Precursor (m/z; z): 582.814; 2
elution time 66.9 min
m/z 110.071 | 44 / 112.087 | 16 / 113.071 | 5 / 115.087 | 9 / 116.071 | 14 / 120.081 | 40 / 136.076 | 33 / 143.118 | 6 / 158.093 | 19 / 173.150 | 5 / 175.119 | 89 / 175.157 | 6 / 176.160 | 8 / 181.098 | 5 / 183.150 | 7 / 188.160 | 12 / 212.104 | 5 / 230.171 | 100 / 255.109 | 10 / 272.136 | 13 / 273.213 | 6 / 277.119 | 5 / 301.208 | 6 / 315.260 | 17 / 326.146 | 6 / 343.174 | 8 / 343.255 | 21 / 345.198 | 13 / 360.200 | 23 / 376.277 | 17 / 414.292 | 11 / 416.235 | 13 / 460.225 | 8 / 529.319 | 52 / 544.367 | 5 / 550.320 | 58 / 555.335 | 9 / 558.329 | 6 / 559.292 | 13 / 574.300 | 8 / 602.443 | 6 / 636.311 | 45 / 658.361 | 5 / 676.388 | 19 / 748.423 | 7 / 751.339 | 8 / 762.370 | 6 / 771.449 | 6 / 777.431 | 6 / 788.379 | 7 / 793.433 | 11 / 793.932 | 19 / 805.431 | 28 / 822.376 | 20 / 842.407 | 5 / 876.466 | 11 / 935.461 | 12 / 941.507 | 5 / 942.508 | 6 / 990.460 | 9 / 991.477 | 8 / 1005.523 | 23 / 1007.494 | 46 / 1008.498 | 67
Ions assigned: 175.119 = y1 +R, 360.200 = y3 +AN, 636.311 = y5 +FE, 751.339 = y6 +D, 822.376 = y7 +A, 343.255 = b1 +(+229.16)-L, 414.292 = b2 +A, 529.319 = b3 +D, 676.388 = b4 +F, 805.431 = b5 +E, 876.466 = b6 +A, 158.093 = y1-NH3, 272.136 = y2-NH3, 343.174 = y3-NH3, 315.260 = a1, 777.431 = a5, 574.300 = p-NH3^2, 112.087 = Imm-R-NH3, 120.081 = Imm-F, 230.171 = whole tag
Best hit: (+229.16)-LADFEANR
ID confidence: confident, 99%
Next best: none found
Mods: a TMT 6/10/11-plex tag on the N-terminus
Chemical formula: C48[13C]4H82N13[15N]O16
Explained intensity: 49%
Bonds covered: 7 of 7
Specificity: one end was not made by the enzyme
Order not shown by the fragments: none

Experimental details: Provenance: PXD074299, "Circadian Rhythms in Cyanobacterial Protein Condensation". Taxon: Synechococcus elongatus PCC 7942 = FACHB-805. Conditions of this sample: strain: PCC 7942; time: dawn; extract: insoluble pellet fraction. The peptides come from proteins digested with trypsin. The spectra come from Orbitrap Fusion Lumos, and fragmentation was by HCD.